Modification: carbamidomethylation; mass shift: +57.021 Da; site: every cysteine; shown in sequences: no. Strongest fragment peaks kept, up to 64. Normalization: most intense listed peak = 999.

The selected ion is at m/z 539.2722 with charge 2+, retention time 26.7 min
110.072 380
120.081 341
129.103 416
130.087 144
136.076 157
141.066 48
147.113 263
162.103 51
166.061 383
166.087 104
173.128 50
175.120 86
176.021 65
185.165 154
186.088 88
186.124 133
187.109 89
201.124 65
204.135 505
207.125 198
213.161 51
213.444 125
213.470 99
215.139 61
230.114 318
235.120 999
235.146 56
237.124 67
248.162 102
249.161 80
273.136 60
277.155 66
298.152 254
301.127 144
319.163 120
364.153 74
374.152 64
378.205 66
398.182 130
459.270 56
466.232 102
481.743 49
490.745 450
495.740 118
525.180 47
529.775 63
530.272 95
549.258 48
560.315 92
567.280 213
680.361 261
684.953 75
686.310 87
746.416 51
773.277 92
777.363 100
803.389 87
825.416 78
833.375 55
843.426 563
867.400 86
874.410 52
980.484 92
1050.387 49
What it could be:
  PHYITFDGK (99%)
Chemical formula: C51H72N12O14
Precursor mass error: +0.7 ppm
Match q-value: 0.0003
Protein match: MAM and LDL-receptor class A domain-containing protein 1 isoform X1 (wu:fb63a08, A0AC58HW96)
Neutral mass: 1076.530 Da
Peptide ends: one end was not made by the enzyme
Interpreted peaks: [(235.12, "b2"), (843.43, "y7"), (204.14, "y2"), (490.75, "y8++"), (129.10, "y1-H2O"), (110.07, "immonium H"), (120.08, "immonium F"), (147.11, "y1"), (680.36, "y6"), (567.28, "y5"), (207.13, "a2"), (136.08, "immonium Y"), (130.09, "y1-NH3"), (301.13, "internal HY"), (186.12, "y2-H2O"), (398.18, "b3"), (319.16, "y3"), (466.23, "y4"), (530.27, "parent-H2O++"), (980.48, "y8"), (187.11, "y2-NH3"), (249.16, "internal YI-CO"), (825.42, "y7-H2O"), (364.15, "internal TFD"), (277.16, "internal YI"), (378.21, "internal YIT"), (215.14, "internal IT"), (273.14, "internal HY-CO"), (874.41, "b7"), (481.74, "y8-H2O++")]

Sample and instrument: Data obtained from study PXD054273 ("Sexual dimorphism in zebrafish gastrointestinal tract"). Sample origin: Danio rerio. Sample details: material: gastrointestinal tract. Digest: trypsin. Mass spectrometer Q Exactive HF, fragmentation HCD.